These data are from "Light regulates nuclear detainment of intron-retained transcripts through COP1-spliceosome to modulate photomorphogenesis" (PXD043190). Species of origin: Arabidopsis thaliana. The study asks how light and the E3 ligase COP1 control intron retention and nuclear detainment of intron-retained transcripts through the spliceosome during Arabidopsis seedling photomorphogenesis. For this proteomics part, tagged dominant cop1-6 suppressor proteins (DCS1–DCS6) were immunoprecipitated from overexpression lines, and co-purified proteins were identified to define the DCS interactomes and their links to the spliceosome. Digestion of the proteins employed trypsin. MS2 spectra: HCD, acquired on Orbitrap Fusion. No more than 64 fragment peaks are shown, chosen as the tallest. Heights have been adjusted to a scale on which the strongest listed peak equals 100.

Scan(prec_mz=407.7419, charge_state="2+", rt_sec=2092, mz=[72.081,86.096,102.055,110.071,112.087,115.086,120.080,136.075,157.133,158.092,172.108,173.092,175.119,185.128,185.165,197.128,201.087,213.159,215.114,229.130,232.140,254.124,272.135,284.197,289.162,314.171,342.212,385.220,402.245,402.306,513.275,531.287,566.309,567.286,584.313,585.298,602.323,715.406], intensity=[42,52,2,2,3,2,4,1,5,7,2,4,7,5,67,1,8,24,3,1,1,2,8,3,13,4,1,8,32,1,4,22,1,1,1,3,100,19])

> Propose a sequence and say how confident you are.
VLAELGGR, probability 0.99

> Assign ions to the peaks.
immonium V (72.081) | immonium L/I (86.096) | immonium E (102.055) | immonium R-NH3 (112.087) | int(LA-CO) (157.133) | y1-NH3 (158.092) | int(AE-CO) (173.092) | y1 (175.119) | int(LA) (185.128) | a2 (185.165) | int(AE) (201.087) | b2 (213.159) | y2-NH3 (215.114) | y2 (232.140) | y3-NH3 (272.135) | b3 (284.197) | y3 (289.162) | int(LAE) (314.171) | y4-NH3 (385.220) | y4 (402.245) | y5-H2O (513.275) | y5 (531.287) | y6-H2O (584.313) | y6-NH3 (585.298) | y6 (602.323) | y7 (715.406)